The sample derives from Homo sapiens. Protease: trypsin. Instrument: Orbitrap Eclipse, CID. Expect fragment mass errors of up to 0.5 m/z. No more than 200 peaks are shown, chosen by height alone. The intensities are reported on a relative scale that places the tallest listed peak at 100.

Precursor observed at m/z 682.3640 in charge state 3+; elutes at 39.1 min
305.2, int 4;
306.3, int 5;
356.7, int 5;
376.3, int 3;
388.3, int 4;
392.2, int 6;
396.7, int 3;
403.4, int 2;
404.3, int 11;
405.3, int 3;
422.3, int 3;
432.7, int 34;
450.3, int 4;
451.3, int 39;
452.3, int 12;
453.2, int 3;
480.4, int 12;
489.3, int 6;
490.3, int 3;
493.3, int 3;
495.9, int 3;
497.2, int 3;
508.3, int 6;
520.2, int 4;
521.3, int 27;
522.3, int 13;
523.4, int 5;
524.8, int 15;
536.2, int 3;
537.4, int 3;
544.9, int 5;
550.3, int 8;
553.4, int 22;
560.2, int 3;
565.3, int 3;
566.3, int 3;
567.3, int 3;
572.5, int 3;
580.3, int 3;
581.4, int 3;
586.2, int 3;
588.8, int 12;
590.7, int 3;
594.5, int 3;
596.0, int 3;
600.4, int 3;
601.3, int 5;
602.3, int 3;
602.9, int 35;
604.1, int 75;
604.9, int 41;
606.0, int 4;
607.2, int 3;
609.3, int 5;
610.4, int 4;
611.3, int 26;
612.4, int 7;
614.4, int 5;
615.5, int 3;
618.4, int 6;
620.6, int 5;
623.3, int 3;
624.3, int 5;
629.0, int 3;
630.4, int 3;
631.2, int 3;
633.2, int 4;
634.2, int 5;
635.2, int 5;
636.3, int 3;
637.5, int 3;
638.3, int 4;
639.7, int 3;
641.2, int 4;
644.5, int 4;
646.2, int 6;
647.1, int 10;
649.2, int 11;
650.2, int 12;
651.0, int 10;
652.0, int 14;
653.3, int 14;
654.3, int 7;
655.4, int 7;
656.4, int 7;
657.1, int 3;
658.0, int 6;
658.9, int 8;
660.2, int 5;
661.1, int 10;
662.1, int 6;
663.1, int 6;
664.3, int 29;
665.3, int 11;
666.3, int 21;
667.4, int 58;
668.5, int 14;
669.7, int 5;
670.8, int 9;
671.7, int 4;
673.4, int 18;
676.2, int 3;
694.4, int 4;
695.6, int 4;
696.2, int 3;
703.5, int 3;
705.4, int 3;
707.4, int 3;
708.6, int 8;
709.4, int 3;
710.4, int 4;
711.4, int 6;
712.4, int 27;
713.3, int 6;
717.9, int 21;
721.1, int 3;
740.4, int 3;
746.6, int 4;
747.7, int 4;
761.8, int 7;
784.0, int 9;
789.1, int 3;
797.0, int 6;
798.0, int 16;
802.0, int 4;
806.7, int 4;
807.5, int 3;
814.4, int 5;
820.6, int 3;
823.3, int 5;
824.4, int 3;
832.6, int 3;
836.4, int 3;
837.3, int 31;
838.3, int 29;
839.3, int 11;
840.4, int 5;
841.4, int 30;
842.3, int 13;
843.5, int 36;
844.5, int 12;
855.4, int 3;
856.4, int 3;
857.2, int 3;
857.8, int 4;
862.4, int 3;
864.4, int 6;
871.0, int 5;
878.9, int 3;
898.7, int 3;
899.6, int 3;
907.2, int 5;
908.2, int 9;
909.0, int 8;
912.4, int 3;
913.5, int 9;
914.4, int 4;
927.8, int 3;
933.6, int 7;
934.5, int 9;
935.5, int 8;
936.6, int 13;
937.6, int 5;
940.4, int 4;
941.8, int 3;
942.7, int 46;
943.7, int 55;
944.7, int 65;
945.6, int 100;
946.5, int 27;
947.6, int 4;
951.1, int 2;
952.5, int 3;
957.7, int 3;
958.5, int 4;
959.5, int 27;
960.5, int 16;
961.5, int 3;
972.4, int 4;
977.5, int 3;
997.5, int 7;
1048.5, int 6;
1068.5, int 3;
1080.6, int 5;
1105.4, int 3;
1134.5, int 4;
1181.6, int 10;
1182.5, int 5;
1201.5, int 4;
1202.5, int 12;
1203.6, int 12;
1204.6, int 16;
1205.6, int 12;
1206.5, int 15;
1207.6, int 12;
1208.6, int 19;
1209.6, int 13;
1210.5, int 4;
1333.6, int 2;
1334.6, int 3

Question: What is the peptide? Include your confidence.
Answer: [TMTpro]-RQC[Carbamidomethyl]DLAGVETC[Carbamidomethyl]K[TMTpro]
Chance of being right: 99%

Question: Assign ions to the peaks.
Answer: 432.7 -> b4++; 451.3 -> y1+; 452.3 -> y1+ M+1; 524.8 -> b6++; 553.4 -> b7++; 602.9 -> b8++; 611.3 -> y2+; 612.4 -> y2+ M+1; 649.2 -> y9++; 667.4 -> b9++; 712.4 -> y3+; 713.3 -> y3+ M+1; 717.9 -> b10++; 798.0 -> b11++; 841.4 -> y4+; 842.3 -> y4+ M+1; 864.4 -> b4+; 959.5 -> b5-H2O+; 977.5 -> b5+; 997.5 -> y6+; 1048.5 -> b6+; 1068.5 -> y7+; 1181.6 -> y8+; 1182.5 -> y8+ M+1; 1204.6 -> b8+; 1205.6 -> b8+ M+1; 1333.6 -> b9+

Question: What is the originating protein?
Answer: Leucine carboxyl methyltransferase 1 (LCMT1, Q9UIC8), residues 248 to 259.

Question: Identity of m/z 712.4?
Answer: At m/z 712.4: y3+, corresponding to the last 3 residues (TCK), charge 1+.

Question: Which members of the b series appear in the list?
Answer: b4, b5, b6, b7, b8, b9, b10 and b11.